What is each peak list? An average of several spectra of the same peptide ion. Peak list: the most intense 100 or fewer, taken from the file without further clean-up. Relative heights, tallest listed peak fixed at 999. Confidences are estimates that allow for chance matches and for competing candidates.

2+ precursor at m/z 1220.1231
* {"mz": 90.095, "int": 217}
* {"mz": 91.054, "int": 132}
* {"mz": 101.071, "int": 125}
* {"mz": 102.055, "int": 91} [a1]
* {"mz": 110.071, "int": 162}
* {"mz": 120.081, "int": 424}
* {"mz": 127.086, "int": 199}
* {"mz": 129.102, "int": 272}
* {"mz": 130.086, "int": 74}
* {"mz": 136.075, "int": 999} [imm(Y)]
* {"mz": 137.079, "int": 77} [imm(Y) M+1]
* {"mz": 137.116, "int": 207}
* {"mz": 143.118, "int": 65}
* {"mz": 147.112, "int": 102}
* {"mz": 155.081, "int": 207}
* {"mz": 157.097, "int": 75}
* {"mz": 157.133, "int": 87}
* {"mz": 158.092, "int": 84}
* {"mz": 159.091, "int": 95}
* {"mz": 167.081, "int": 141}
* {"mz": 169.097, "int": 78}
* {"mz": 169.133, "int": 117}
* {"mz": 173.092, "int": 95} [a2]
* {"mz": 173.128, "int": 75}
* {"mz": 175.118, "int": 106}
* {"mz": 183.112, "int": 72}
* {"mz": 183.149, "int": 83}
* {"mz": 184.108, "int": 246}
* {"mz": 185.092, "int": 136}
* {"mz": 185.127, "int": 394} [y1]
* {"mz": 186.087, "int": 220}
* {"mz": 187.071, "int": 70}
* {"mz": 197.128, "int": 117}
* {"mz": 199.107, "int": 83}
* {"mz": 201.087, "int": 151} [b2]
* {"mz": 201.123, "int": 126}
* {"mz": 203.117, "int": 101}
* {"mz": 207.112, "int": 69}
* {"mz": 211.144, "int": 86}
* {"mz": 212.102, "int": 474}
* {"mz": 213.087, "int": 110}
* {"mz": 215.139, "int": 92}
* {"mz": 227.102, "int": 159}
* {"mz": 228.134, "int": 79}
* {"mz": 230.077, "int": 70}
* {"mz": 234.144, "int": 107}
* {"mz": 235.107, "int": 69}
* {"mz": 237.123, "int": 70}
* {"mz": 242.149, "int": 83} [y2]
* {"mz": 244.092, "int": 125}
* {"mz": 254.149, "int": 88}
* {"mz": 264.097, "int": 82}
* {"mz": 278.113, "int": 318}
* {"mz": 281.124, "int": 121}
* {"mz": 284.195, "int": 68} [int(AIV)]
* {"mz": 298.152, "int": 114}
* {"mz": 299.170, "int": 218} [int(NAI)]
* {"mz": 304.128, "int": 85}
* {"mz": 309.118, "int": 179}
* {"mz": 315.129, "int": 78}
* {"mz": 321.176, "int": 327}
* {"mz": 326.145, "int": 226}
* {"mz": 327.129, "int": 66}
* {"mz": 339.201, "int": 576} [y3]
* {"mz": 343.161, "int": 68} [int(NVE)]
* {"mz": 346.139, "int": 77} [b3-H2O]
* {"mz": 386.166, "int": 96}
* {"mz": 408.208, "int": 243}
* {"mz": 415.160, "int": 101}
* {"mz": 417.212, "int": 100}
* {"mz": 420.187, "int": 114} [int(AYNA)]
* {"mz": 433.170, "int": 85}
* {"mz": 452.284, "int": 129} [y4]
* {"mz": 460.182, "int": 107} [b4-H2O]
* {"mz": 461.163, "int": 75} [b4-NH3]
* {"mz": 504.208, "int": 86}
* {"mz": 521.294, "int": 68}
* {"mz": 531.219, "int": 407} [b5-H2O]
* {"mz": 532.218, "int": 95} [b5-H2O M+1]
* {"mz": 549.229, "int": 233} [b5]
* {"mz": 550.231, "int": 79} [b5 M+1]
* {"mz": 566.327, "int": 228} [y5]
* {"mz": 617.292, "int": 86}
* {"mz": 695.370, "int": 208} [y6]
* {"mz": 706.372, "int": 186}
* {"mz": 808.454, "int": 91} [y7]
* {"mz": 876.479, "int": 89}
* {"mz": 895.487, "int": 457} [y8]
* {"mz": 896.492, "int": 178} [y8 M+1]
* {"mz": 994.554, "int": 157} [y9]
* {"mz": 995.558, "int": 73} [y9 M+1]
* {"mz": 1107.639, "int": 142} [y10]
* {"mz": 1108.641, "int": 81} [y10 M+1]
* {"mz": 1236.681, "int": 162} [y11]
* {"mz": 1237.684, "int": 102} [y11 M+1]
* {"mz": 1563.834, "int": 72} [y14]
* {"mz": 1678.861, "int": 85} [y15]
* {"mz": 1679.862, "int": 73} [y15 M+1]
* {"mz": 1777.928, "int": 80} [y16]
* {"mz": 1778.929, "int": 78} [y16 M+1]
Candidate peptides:
1. EAYNAIVDNNVELVSIENLPGR(+10) (confidence 99%)
Formula: C99[13C]6H169N25[15N]4O37; Explained intensity: 43%; Cleavages seen: 16 of 21; Species: Escherichia coli; Order not shown by the fragments: E1-A2, Y3-A5, N9-V11

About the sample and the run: Organism of origin: Escherichia coli. Note that fragmentation was by HCD.